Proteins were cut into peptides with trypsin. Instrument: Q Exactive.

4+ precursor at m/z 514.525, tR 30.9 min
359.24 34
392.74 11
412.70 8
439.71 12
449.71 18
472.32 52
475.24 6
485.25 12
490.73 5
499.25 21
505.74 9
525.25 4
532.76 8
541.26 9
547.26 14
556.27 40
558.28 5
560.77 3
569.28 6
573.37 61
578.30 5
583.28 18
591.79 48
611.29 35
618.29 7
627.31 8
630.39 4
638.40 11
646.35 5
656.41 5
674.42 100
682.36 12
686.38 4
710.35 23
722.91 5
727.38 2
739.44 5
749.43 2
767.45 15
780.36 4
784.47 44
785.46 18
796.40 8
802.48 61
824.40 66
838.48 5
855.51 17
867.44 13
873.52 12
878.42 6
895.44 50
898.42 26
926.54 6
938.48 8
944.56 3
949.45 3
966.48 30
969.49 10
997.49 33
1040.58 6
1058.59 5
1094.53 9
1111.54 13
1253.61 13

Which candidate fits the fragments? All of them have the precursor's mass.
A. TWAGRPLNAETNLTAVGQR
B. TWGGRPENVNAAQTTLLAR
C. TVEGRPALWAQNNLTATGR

Which one? B, TWGGRPENVNAAQTTLLAR. Ion types: b and y; matched: 0 for A, 16 for B and 0 for C.

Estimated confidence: 99%
What each peak is:
449.71,b8++
472.32,y4
490.73,b9-NH3++
499.25,b9++
547.26,b10-H2O++
556.27,b10++
558.28,b5
573.37,y5
583.28,b11-NH3++
591.79,b11++
627.31,b12++
656.41,y6-H2O
674.42,y6
784.47,y7-H2O
785.46,y7-NH3
802.48,y7
855.51,y8-H2O
873.52,y8
898.42,b8
944.56,y9
969.49,a9
997.49,b9
1040.58,y10-H2O
1111.54,b10
1253.61,b12